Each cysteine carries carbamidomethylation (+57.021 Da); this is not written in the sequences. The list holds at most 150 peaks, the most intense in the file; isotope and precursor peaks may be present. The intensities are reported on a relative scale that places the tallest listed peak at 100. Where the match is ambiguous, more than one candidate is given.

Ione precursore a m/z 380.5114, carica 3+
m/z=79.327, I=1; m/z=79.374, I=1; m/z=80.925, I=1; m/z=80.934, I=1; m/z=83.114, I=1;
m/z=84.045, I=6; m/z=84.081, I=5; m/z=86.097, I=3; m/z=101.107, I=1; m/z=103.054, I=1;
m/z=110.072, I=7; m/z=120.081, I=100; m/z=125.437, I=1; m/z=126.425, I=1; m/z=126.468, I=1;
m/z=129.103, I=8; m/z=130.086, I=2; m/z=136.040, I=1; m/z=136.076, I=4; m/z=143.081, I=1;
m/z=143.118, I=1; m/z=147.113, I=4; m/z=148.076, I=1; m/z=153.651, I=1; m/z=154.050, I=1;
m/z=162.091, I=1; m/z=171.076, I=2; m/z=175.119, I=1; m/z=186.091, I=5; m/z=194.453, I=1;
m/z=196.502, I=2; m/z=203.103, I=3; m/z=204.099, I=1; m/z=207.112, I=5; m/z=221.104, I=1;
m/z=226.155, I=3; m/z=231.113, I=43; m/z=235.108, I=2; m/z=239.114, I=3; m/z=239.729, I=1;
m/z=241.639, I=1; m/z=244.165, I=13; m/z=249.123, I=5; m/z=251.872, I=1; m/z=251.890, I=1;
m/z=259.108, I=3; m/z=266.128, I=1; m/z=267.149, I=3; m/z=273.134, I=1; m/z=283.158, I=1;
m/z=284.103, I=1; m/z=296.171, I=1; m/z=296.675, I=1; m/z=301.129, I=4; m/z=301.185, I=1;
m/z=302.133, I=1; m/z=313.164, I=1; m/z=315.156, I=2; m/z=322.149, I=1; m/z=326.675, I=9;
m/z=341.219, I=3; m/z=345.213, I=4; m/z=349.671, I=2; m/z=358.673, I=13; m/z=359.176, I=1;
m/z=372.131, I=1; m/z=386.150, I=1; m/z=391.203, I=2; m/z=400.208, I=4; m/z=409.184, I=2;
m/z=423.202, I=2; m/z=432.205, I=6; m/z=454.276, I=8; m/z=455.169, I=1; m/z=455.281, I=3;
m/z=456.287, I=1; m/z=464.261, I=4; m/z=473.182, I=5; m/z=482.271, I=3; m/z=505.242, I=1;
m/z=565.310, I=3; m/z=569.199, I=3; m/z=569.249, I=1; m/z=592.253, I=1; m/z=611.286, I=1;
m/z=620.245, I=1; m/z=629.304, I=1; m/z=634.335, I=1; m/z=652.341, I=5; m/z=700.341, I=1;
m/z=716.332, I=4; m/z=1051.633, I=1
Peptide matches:
1. EFFSM[Oxidation]HTPK, 99%
Modifications: oxidation on M5
Formula: C52H74N12O15S
Calculated mass: 1138.5117 Da
Mass error: +0.6 ppm
Explained intensity: 67%
Backbone bonds with an ion: 7 of 8
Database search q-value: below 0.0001
Taxon: Sordaria macrospora
Precursor neutral mass: 1138.512 Da
Stretches of unproven order: E1-F2
Fragment matches:
147.113: y1
244.165: y2
345.213: y3
482.271: y4
241.639: y4++
629.304: y5
315.156: y5++
716.332: y6
358.673: y6++
432.205: y7++
129.103: y1-H2O
130.086: y1-NH3
226.155: y2-H2O
464.261: y4-H2O
565.310: y5-CH4SO
283.158: y5-CH4SO++
652.341: y6-CH4SO
326.675: y6-CH4SO++
349.671: y6-H2O++
400.208: y7-CH4SO++
423.202: y7-H2O++
259.108: b2-H2O
249.123: a2
359.176: precursor-CH4SO+++
207.112: int. FS-CO
221.104: int. HT-H2O
235.108: int. FS
239.114: int. HT
372.131: int. SM[Oxidation]H
386.150: int. M[Oxidation]HT
473.182: int. SM[Oxidation]HT
84.045: E-H2O immonium
84.081: K-NH3 immonium
101.107: K immonium
110.072: H immonium
120.081: F immonium

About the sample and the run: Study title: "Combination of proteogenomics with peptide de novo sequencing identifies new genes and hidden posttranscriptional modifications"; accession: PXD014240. The sample derives from Sordaria macrospora. The protease here was trypsin.